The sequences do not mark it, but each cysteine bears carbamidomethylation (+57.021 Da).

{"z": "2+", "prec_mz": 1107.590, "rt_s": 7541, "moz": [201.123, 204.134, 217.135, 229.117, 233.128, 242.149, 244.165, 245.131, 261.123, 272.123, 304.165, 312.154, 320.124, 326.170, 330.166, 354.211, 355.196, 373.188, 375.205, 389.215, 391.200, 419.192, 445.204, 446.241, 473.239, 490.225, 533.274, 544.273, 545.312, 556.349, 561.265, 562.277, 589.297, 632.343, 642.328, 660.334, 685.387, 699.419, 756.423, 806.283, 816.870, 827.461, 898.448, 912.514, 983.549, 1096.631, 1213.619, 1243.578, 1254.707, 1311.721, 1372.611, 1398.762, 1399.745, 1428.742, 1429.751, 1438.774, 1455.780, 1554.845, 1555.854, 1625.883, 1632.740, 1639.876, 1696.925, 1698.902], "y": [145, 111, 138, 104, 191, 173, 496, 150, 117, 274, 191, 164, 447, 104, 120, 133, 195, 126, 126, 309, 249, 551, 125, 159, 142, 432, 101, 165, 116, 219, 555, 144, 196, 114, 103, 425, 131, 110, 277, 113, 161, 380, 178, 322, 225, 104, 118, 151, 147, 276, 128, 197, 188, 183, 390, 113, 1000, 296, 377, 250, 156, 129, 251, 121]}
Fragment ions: 244.165 (y2 +PK), 556.349 (y5 +ALQ), 685.387 (y6 +E), 756.423 (y7 +A), 912.514 (y9 +GV), 983.549 (y10 +A), 1096.631 (y11 +L), 1254.707 (y13 +GT), 1311.721 (y14 +G), 1398.762 (y15 +S), 1455.780 (y16 +G), 1554.845 (y17 +V), 1625.883 (y18 +A), 1696.925 (y19 +A), 272.123 (b3 +VDG), 419.192 (b4 +F), 589.297 (b6 +VA), 660.334 (b7 +A), 354.211 (y3-H2O), 355.196 (y3-NH3), 642.328 (b7-H2O), 1213.619 (b14-H2O), 391.200 (a4), 632.343 (a7), 242.149 (LQ internal), 304.165 (GFV internal), 320.124 (DGF internal), 375.205 (GFVA internal), 1555.854 (y17 isotope)
Best match: VDGFVAAVGSGGTLAGVAEALQPK
Confidence in the match: high, 99%
Modifications: none; Molecular formula: C98H160N26O32; Share of listed intensity explained: 56%; Source protein: Pyridoxal-phosphate dependent enzyme (SPO1921, Q5LS49); Protein's organism: Ruegeria pomeroyi; Neutral mass: 2213.165 Da; Order taken from the database: V1-G3, G12-T13, G16-V17, A20-Q22, P23-K24
Probable second peptide in the scan: DITLQSENGMLGMGPFPYEGDEDPDLINAGK (3+, m/z 1108.50): 204.134 (y2), 229.117 (b2), 330.166 (b3), 389.215 (y4), 827.461 (y8), 1243.578 (y12), 1632.740 (y15)

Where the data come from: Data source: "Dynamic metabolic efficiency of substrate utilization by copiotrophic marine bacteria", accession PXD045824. Species listed for the study: Alteromonas macleodii and Ruegeria pomeroyi DSS-3. Sample conditions: strain: DSS-3; material: cells; medium: acetate. The peptides result from digestion with trypsin. Data acquired on Orbitrap Fusion.